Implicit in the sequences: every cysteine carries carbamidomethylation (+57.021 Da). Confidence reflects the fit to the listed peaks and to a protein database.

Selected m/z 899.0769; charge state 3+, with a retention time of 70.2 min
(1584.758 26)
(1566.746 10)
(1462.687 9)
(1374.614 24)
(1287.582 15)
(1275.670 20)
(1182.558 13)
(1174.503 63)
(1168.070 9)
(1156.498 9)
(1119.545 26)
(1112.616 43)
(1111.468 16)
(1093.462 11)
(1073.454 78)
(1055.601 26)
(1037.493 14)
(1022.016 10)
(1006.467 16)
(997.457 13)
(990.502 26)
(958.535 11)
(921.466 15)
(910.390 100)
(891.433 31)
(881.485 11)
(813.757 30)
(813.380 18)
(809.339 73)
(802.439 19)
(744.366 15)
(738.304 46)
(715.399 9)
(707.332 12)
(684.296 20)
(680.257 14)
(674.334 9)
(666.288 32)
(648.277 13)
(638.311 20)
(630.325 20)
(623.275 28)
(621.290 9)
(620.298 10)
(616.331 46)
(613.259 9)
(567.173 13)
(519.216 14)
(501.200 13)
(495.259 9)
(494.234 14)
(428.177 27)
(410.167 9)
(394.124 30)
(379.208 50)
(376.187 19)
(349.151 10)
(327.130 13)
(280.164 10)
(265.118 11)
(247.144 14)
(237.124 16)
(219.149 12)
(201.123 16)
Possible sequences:
#1 GGFSYTAPDNTPISLTYTADEN[Deamidated]GFR, probability 0.99
PTMs: deamidation on N22 | Molecular formula: C119H171N29O43 | Calculated monoisotopic mass: 2694.2086 Da | Bonds covered: 14 of 24 | Protein: Uncharacterized protein (PSYICH_LOCUS6057, A0A9P0CRV6) | Protein positions: 77-101 | Taxon: Psylliodes chrysocephalus
Explained peaks:
(1584.758 26) "y14"
(1566.746 10) "y14-H2O"
(1462.687 9) "unknown"
(1374.614 24) "y12"
(1287.582 15) "y11"
(1275.670 20) "unknown"
(1182.558 13) "unknown"
(1174.503 63) "y10"
(1168.070 9) "unknown"
(1156.498 9) "y10-H2O"
(1119.545 26) "unknown"
(1112.616 43) "unknown"
(1111.468 16) "b11"
(1093.462 11) "b11-H2O"
(1073.454 78) "y9"
(1055.601 26) "unknown"
(1037.493 14) "unknown"
(1022.016 10) "unknown"
(1006.467 16) "y18^2"
(997.457 13) "y18-H2O^2"
(990.502 26) "unknown"
(958.535 11) "unknown"
(921.466 15) "unknown"
(910.390 100) "y8"
(891.433 31) "y16-H2O^2"
(881.485 11) "unknown"
(813.757 30) "unknown"
(813.380 18) "unknown"
(809.339 73) "y7"
(802.439 19) "unknown"
(744.366 15) "unknown"
(738.304 46) "y6"
(715.399 9) "unknown"
(707.332 12) "unknown"
(684.296 20) "b7"
(680.257 14) "unknown"
(674.334 9) "unknown"
(666.288 32) "b7-H2O"
(648.277 13) "unknown"
(638.311 20) "internal-PDNTPI"
(630.325 20) "unknown"
(623.275 28) "y5"
(621.290 9) "unknown"
(620.298 10) "unknown"
(616.331 46) "unknown"
(613.259 9) "b6"
(567.173 13) "unknown"
(519.216 14) "unknown"
(501.200 13) "unknown"
(495.259 9) "unknown"
(494.234 14) "y4"
(428.177 27) "internal-PDNT"
(410.167 9) "unknown"
(394.124 30) "unknown"
(379.208 50) "y3"
(376.187 19) "unknown"
(349.151 10) "b4"
(327.130 13) "internal-PDN"
(280.164 10) "unknown"
(265.118 11) "internal-YT"
(247.144 14) "unknown"
(237.124 16) "internal-YT-CO"
(219.149 12) "unknown"
(201.123 16) "internal-IS"

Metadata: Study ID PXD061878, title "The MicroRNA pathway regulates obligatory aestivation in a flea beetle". Source species: Psylliodes chrysocephalus. Experimental condition: material: whole body, adult females (pool of 4). The enzyme used for digestion was trypsin. Note that the data were acquired on Q Exactive with HCD fragmentation.